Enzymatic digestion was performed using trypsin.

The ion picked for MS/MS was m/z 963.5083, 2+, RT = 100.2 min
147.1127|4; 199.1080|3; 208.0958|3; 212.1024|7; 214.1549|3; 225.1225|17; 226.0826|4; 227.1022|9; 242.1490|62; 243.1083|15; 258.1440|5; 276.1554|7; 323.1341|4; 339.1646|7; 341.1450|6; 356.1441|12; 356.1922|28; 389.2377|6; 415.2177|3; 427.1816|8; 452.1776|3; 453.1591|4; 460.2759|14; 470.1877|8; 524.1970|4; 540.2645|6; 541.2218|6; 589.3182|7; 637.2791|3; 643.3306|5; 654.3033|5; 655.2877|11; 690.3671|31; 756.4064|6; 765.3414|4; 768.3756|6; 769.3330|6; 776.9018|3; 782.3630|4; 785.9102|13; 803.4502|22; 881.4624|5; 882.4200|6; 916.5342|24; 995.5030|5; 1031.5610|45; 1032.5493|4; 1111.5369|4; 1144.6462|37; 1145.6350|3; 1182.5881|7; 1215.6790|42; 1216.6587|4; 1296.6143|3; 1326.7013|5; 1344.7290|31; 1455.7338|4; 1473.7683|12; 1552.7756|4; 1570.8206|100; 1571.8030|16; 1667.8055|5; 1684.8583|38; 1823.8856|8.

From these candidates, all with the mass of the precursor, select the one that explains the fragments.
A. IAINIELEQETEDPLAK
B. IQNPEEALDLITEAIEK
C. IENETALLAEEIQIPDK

Chosen: B (IQNPEEALDLITEAIEK). Matched b and y fragment ions: 1 for A, 19 for B and 2 for C.

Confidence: 0.99
Fragment assignments:
y(1)+	147.1127
internal-PE-CO	199.1080
internal-NP	212.1024
a(2)+	214.1549
b(2)-NH3+	225.1225
internal-PE	227.1022
b(2)+	242.1490
internal-QN	243.1083
y(2)-H2O+	258.1440
y(2)+	276.1554
internal-NPE-H2O	323.1341
b(3)-NH3+	339.1646
internal-NPE	341.1450
internal-PEE	356.1441
b(3)+	356.1922
y(3)+	389.2377
internal-ITEA	415.2177
internal-PEEA	427.1816
y(4)+	460.2759
internal-NPEE	470.1877
internal-PEEAL	540.2645
y(5)+	589.3182
y(6)+	690.3671
b(7)-NH3+	765.3414
y(14)-H2O++	776.9018
b(7)+	782.3630
y(14)++	785.9102
y(7)+	803.4502
y(8)+	916.5342
y(9)+	1031.5610
y(10)+	1144.6462
y(11)+	1215.6790
y(12)+	1344.7290
y(13)+	1473.7683
y(14)+	1570.8206
y(15)+	1684.8583